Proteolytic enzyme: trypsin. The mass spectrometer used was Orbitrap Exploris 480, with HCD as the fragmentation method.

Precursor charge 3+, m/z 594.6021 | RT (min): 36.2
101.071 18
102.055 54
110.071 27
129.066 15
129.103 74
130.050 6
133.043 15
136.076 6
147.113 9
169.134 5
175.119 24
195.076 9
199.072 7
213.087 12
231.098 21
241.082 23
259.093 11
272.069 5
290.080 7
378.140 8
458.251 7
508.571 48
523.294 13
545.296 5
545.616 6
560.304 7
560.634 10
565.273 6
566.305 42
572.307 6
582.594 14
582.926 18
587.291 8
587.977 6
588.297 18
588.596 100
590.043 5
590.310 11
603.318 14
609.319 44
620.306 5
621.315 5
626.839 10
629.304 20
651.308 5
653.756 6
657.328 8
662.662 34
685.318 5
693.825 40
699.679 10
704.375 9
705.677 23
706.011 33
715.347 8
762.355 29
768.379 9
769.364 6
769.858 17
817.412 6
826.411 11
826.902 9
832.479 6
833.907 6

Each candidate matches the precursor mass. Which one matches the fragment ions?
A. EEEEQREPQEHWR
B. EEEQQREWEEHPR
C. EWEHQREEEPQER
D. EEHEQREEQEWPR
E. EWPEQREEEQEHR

Candidate D.

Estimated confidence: firm
Identified fragments: 101.071 [Imm-Q], 102.055 [a1], 110.071 [Imm-H], 175.119 [y1], 231.098 [a2], 241.082 [b2-H2O], 259.093 [b2], 378.140 [b3-H2O], 458.251 [y3], 508.571 [y11+++], 565.273 [y8++], 587.291 [y4], 588.596 [prec-H2O+++], 629.304 [y9++], 685.318 [y10-NH3++], 693.825 [y10++], 715.347 [y5], 762.355 [y11++]